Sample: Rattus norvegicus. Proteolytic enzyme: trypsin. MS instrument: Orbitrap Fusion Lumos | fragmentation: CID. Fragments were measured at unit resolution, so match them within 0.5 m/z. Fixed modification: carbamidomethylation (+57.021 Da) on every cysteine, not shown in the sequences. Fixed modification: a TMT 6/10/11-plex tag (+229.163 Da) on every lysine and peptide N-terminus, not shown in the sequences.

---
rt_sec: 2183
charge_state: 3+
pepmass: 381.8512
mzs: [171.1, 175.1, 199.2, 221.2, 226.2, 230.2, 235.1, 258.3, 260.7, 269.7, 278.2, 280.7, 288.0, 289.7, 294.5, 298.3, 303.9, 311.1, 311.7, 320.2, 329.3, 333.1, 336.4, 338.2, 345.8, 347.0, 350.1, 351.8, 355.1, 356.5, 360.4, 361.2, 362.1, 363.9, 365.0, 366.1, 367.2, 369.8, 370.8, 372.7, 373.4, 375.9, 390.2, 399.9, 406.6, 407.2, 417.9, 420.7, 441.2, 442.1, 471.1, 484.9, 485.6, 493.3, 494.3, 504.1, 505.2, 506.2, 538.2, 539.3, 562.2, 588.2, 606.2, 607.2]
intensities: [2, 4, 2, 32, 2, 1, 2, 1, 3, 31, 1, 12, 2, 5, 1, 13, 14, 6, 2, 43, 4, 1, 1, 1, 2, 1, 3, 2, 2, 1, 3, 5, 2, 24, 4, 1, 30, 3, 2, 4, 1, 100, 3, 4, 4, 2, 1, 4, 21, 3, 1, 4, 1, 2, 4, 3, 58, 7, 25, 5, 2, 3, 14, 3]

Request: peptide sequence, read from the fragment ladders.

Charge 3+ and m/z 381.8512 put the neutral mass of the precursor at 1142.532 Da.

y-ion series, C-terminus onward, starting at 19.018 (water plus a proton):
y1 175.1: +156.1 = R
y3 441.2: +266.1 = a gap that could be E + H
y4 538.2: +97.0 = P
Difference between MH+ and the last y ion: 605.3 = residues left unassigned

From the N-terminus, the b series, with one proton (1.007) as its origin:
b1 390.2: +389.2 = C(+57.02) with the terminal +229.16
b2 505.2: +115.0 = D
b3 606.2: +101.0 = T

So far the sequence reads CDTP[266.1]R, with masses in place of the unread parts.

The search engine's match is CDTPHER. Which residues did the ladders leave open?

HE weighs 266.102, for the gap of 266.1.
Its calculated mass is 1142.534 Da, and the precursor gives 1142.532.

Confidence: 0.98
Interpreted peaks:
  175.1 y1+
  221.2 y3++
  269.7 y4++
  303.9 y2+ or b3++
  320.2 y5++
  375.9 p-H2O+++
  390.2 b1+
  420.7 b5++
  441.2 y3+
  442.1 y3+ M+1
  505.2 b2+
  506.2 b2+ M+1
  538.2 y4+
  539.3 y4+ M+1
  588.2 b3-H2O+
  606.2 b3+
  607.2 b3+ M+1